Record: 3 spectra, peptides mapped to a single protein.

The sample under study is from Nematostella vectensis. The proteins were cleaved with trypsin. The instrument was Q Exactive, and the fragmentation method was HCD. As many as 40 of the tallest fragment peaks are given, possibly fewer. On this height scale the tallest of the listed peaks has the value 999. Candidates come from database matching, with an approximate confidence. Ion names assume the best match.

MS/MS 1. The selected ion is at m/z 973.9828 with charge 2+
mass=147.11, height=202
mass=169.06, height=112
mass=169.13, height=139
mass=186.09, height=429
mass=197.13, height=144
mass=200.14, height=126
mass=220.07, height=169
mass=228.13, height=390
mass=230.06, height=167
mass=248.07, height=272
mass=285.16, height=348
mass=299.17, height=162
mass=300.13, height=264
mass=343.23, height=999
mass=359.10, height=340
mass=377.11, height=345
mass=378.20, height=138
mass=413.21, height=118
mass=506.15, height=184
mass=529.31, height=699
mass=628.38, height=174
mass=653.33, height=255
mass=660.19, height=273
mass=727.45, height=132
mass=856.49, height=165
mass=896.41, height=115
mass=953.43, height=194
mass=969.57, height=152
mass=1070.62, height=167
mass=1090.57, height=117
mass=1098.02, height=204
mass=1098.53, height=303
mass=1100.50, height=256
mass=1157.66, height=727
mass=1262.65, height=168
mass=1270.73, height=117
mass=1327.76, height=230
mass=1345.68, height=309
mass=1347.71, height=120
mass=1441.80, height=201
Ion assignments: y1 (147.11) | y3 (343.23) | y4 (529.31) | y5 (628.38) | y6 (727.45) | y7 (856.49) | y8 (969.57) | y9 (1070.62) | y10 (1157.66) | y11 (1270.73) | y12 (1327.76) | y13 (1441.80) | b2 (248.07) | b3 (377.11) | b4 (506.15) | b2-H2O (230.06) | b3-H2O (359.10) | b6-NH3 (660.19) | a2 (220.07) | internal PV-CO (169.13) | internal PV (197.13) | internal NGI (285.16)
Match: C(+57.02)SEENGISTLEVVWPVK, probability 99%

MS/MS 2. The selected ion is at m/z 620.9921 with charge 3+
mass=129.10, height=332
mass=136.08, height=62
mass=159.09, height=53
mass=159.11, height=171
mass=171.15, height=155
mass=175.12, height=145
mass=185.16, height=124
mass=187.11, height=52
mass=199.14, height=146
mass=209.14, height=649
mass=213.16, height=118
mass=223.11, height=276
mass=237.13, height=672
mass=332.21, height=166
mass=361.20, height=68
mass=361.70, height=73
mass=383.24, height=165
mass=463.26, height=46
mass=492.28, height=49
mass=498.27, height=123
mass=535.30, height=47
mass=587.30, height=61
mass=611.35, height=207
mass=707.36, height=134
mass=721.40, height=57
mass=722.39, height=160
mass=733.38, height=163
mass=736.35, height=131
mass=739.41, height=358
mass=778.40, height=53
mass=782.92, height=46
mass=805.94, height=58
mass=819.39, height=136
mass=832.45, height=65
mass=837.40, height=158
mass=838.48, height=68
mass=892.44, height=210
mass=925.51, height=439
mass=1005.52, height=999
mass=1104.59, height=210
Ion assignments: y3 (383.24) | y4 (498.27) | y5 (611.35) | y6 (739.41) | y7 (838.48) | y8 (925.51) | y8++ (463.26) | y14++ (805.94) | b4 (492.28) | b6 (736.35) | b7 (837.40) | y1-H2O (129.10) | y6-H2O (721.40) | y6-NH3 (722.39) | y6-H2O++ (361.20) | y6-NH3++ (361.70) | y13-NH3++ (733.38) | b7-H2O (819.39) | a2 (223.11) | Imm-Y (136.08)
Match: SYKIEDTVSVQLDHVK, probability 99%

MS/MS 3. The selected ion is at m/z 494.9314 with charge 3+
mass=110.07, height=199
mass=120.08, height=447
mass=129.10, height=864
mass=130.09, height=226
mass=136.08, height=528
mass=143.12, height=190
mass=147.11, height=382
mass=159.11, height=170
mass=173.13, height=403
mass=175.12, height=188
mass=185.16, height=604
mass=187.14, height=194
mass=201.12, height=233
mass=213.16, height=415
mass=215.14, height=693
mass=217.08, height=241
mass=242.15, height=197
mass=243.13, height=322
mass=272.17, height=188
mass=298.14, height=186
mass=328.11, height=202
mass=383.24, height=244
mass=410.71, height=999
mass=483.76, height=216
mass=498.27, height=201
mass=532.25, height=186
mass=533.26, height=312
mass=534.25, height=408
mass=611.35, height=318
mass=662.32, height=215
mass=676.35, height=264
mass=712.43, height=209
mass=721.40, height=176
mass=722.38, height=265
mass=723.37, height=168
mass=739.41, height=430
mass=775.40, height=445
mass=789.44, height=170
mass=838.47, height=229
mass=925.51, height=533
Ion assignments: y1 (147.11) | y3 (383.24) | y4 (498.27) | y5 (611.35) | y6 (739.41) | y7 (838.47) | y8 (925.51) | b2 (243.13) | y1-H2O (129.10) | y1-NH3 (130.09) | y6-H2O (721.40) | y6-NH3 (722.38) | y12-H2O++ (676.35) | a2 (215.14) | Imm-H (110.07)
Match: IEDTVSVQLDHVK, probability 99%

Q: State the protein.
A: Lysosome-associated membrane glycoprotein 5 (NEMVEDRAFT_v1g232242, A7RTH6).

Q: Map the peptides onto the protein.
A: CSEENGISTLEVVWPVK (86-102), SYKIEDTVSVQLDHVK (181-196), IEDTVSVQLDHVK (184-196).

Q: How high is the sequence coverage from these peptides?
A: 12%, that is 33 of 265 residues.